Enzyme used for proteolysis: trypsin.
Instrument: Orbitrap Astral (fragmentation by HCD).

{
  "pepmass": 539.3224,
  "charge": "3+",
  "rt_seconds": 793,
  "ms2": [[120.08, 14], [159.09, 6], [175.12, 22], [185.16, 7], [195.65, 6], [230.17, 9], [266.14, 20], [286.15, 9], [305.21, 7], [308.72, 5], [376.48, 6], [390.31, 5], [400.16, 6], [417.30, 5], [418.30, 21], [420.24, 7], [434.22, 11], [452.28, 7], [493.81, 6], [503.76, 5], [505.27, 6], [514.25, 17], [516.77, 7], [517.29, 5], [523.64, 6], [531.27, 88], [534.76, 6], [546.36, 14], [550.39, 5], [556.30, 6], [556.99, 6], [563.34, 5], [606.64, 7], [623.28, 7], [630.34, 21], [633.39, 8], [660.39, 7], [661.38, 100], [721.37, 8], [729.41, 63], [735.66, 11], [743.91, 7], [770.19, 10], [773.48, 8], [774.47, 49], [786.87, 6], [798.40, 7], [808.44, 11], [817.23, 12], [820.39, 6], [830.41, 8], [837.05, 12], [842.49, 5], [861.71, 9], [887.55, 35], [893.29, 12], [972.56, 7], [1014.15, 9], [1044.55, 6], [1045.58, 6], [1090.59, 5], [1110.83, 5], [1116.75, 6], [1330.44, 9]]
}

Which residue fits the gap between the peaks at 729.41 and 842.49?
A residue mass of 113.08, that of leucine or isoleucine (L/I), matches the observed gap of 113.08.

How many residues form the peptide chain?
11 residues.

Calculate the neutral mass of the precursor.
Multiplying (m/z − 1.00728) by 3 gives a neutral mass of 1614.945 Da.

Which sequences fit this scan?
- (tmtpro)-LQDLLVVPMQR: 0.99

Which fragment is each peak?
* 175.12 = y1
* 266.14 = y4 2+
* 305.21 = whole tag
* 418.30 = b1
* 434.22 = y3
* 514.25 = y4-NH3
* 531.27 = y4
* 546.36 = b2
* 630.34 = y5
* 633.39 = a3
* 661.38 = b3
* 729.41 = y6
* 774.47 = b4
* 842.49 = y7
* 887.55 = b5

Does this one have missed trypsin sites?
The peptide contains none.

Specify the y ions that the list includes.
y1, y3, y4, y5, y6 and y7.

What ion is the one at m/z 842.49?
That peak, m/z 842.49, is y7: the last 7 residues (LVVPMQR), charge 1+.